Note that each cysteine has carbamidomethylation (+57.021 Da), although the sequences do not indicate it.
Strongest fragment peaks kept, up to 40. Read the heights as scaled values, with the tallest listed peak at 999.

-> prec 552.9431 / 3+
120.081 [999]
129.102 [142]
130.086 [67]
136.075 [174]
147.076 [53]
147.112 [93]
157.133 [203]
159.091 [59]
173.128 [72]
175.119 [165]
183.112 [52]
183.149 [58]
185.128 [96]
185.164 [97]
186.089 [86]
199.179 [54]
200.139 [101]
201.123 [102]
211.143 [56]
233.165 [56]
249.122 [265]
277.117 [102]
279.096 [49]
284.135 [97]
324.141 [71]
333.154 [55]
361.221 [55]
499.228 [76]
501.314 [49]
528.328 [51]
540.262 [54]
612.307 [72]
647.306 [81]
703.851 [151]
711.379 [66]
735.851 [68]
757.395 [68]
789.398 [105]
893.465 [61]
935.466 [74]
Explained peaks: 147.076 y1 +Q, 284.135 y2 +H, 499.228 y4 +SQ, 612.307 y5 +I, 711.379 y6 +V, 935.466 y8 +SH, 277.117 b2 +FE, 249.122 a2, 173.128 internal LS-28, 183.112 internal LS-18, 186.089 internal NA, 201.123 internal LS, 333.154 internal NAF, 120.081 immonium F
Rank 1: FENAFLSHVISQHQ, probability 99%
Calculated monoisotopic mass: 1655.8056 Da | Error: +1.1 ppm | Matched intensity: 49% | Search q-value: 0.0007 | Protein's organism: Mus musculus | Observed mass: 1655.807 Da | Specificity: one end was not made by the enzyme | Order not shown by the fragments: F1-E2, N3-L6, S7-H8, S11-Q12

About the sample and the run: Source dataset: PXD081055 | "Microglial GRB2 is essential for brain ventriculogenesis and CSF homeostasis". Source organism: Mus musculus. Sample conditions: material: whole brain; genotype: wild type (Grb2 fl/fl control). The digestion used trypsin. Run on Q Exactive Plus, fragmented with HCD.